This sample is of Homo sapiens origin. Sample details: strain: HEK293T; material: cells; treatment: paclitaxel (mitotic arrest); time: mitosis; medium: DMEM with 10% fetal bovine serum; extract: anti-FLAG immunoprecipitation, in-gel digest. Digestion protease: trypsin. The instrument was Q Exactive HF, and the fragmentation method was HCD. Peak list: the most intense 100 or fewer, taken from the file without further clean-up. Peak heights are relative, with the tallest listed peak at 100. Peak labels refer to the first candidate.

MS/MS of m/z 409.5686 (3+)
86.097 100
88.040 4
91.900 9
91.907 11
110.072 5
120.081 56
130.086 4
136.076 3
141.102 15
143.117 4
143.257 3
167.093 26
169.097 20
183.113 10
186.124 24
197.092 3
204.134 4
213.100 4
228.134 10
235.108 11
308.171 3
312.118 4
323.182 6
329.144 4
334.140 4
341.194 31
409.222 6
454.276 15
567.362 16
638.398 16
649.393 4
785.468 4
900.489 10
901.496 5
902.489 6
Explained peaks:
- 204.134: y1
- 341.194: y2
- 454.276: y3
- 567.362: y4
- 638.398: y5
- 785.468: y6
- 900.489: y7
- 228.134: b2
- 186.124: y1-18
- 323.182: y2-18
- 329.144: internal-NVD
- 334.140: internal-DFA
- 86.097: L/I immonium
- 88.040: D immonium
- 110.072: H immonium
- 120.081: F immonium
- 901.496: y7 13C
Interpretation: LNVDFALIHK(+57.02) (uncertain, 55%); alternatively LNVDFALIH(+57.02)K (outside chance, 20%)
Localization is not certain.
Precursor neutral mass: 1225.684 Da